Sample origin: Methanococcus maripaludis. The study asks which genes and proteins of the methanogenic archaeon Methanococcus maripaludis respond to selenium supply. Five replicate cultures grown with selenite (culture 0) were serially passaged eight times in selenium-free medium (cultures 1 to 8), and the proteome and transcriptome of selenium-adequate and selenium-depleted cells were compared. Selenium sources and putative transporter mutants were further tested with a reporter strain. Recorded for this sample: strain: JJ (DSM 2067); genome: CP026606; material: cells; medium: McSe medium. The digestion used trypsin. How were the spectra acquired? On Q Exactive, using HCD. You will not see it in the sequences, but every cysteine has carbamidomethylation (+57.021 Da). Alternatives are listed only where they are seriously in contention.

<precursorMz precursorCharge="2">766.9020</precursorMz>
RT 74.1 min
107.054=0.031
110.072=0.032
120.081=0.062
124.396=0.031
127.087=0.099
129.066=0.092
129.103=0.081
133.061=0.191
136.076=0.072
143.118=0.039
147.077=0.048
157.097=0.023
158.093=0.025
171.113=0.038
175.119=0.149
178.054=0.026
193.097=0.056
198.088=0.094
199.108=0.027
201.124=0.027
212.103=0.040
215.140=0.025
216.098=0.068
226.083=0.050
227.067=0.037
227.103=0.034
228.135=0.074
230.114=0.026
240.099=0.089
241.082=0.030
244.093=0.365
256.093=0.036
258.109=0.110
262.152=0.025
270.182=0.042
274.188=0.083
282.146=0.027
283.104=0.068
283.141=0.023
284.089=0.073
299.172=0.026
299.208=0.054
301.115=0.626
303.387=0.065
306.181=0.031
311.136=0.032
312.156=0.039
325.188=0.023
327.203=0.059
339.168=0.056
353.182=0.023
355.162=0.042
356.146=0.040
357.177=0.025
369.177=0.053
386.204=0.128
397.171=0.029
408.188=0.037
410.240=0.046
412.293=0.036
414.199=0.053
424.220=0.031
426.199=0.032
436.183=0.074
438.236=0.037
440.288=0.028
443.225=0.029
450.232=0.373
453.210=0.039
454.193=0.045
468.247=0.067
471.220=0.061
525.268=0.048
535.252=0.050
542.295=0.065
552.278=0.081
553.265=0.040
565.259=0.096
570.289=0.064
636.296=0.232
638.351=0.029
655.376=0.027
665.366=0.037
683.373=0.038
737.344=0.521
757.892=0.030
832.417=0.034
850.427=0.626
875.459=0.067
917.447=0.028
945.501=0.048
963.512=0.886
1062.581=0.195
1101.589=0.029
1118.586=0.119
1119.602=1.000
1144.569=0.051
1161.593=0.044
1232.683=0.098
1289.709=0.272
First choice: DQGLGVLLTADSTSR
Match probability: 99%
Modifications: none; Formula: C63H109N19O25; Precursor mass error: +3.4 ppm; Share of listed intensity explained: 73%; From protein: A-type ATP synthase subunit A (atpA, Q6LYE7); Location: 319-333; Protein's organism: Methanococcus maripaludis
Peak assignments:
129.103	int(GV-CO)
143.118	int(GL-CO)
157.097	int(GV)
158.093	y1-NH3+
171.113	int(GL)
175.119	y1+
215.140	int(LT)
216.098	a2+
226.083	b2-H2O+
227.067	b2-NH3+
228.135	int(GLG)
244.093	b2+
262.152	y2+
270.182	int(LGV)
283.104	b3-H2O+
284.089	b3-NH3+
299.172	int(QGL)
301.115	b3+
327.203	int(GLGV)
369.177	y7++
386.204	a4+
397.171	b4-NH3+
414.199	b4+
443.225	a5+
450.232	y4+
453.210	b5-H2O+
454.193	b5-NH3+
471.220	b5+
542.295	a6+
552.278	b6-H2O+
553.265	b6-NH3+
565.259	y5+
570.289	b6+
636.296	y6+
655.376	a7+
665.366	b7-H2O+
683.373	b7+
737.344	y7+
757.892	p-H2O++
832.417	y8-H2O+
850.427	y8+
945.501	y9-H2O+
963.512	y9+
1062.581	y10+
1101.589	y11-H2O+
1119.602	y11+
1232.683	y12+
1289.709	y13+